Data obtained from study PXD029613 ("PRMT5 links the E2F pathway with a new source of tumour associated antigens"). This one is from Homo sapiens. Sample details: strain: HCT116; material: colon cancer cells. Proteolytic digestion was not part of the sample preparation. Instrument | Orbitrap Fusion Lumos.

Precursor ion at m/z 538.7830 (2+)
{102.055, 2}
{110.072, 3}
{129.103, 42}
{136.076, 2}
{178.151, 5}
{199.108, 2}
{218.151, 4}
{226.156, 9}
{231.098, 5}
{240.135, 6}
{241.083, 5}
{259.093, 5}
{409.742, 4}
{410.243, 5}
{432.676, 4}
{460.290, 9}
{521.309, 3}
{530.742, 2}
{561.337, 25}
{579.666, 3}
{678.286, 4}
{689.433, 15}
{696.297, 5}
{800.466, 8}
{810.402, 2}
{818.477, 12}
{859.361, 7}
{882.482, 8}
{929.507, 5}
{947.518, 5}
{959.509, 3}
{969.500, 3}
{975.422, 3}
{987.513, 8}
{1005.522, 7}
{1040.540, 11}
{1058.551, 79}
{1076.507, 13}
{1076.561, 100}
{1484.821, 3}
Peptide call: EEEKTTLRA
Reliability: almost certain, 99%
Cleavages seen: 6 of 8 | Observed mass: 1075.551 Da | Residues the ladder does not order: T6-R8
Peak labels:
{102.055, 2} (a1)
{110.072, 3} (?)
{129.103, 42} (?)
{136.076, 2} (?)
{178.151, 5} (?)
{199.108, 2} (?)
{218.151, 4} (?)
{226.156, 9} (?)
{231.098, 5} (a2)
{240.135, 6} (?)
{241.083, 5} (b2-18)
{259.093, 5} (b2)
{409.742, 4} (y7^2)
{410.243, 5} (?)
{432.676, 4} (?)
{460.290, 9} (y4)
{521.309, 3} (?)
{530.742, 2} (?)
{561.337, 25} (y5)
{579.666, 3} (?)
{678.286, 4} (?)
{689.433, 15} (y6)
{696.297, 5} (?)
{800.466, 8} (y7-18)
{810.402, 2} (?)
{818.477, 12} (y7)
{859.361, 7} (?)
{882.482, 8} (?)
{929.507, 5} (y8-18)
{947.518, 5} (y8)
{959.509, 3} (?)
{969.500, 3} (b8-18)
{975.422, 3} (?)
{987.513, 8} (b8)
{1005.522, 7} (?)
{1040.540, 11} (?)
{1058.551, 79} (?)
{1076.507, 13} (?)
{1076.561, 100} (p)
{1484.821, 3} (?)